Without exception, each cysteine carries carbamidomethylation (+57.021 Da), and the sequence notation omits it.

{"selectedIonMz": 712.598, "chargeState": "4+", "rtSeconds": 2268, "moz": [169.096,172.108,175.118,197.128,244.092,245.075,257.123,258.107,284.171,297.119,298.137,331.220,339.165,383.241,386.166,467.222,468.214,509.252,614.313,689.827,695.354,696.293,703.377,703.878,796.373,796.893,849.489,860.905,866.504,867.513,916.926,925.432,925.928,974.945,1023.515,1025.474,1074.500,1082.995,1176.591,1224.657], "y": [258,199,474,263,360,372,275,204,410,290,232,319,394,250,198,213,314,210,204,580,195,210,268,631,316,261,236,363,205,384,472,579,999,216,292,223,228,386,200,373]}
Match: QLNEVVDTVEENVSTEKEQETDRR
Conf.: very likely
Chemical formula: C115H191N35O49
Calculated monoisotopic mass: 2846.3530 Da
Share of listed intensity explained: 47%
Protein's organism: Saccharomyces cerevisiae
Residues the ladder does not order: Q1-V6, N12-V13, S14-K17, E18-D22
Identified fragments:
175.118 → y1
331.220 → y2
467.222 → y7++
689.827 → y11++
796.373 → y13++
860.905 → y14++
925.432 → y15++
974.945 → y16++
1025.474 → y17++
1082.995 → y18++
916.926 → y15-NH3++
1074.500 → y18-NH3++
339.165 → b3-NH3
468.214 → b4-NH3
925.928 → y15++ isotope

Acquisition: Taxonomy: Saccharomyces cerevisiae. Sample details: method: Orbitrap Fusion Lumos, C-terminal FLAG tag dataset. The proteins underwent trypsin digestion.